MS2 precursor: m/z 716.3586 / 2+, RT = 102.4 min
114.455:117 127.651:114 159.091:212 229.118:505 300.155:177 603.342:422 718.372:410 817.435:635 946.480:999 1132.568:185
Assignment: IDAWEVDISVER
Estimated probability: 99%
Next best: -
PTMs: none | Calculated monoisotopic mass: 1430.7042 Da | Error: -1.1 ppm | Matched intensity: 94% | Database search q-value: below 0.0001 | Observed mass: 1430.703 Da | Residues the ladder does not order: I1-D2, I8-R12
Fragment ions: 603.342 -> y5; 718.372 -> y6 +D; 817.435 -> y7 +V; 946.480 -> y8 +E; 1132.568 -> y9 +W; 229.118 -> b2 +ID; 300.155 -> b3 +A; 159.091 -> immonium W

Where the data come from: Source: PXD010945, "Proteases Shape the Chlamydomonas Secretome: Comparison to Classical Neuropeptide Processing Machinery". Sampled organism(s): Chlamydomonas reinhardtii. Sample conditions: material: soluble secretome of mating gametes; extract: SDS-PAGE gel slice, tryptic digest. Proteolysis was carried out with trypsin. The spectra were recorded on Orbitrap Fusion.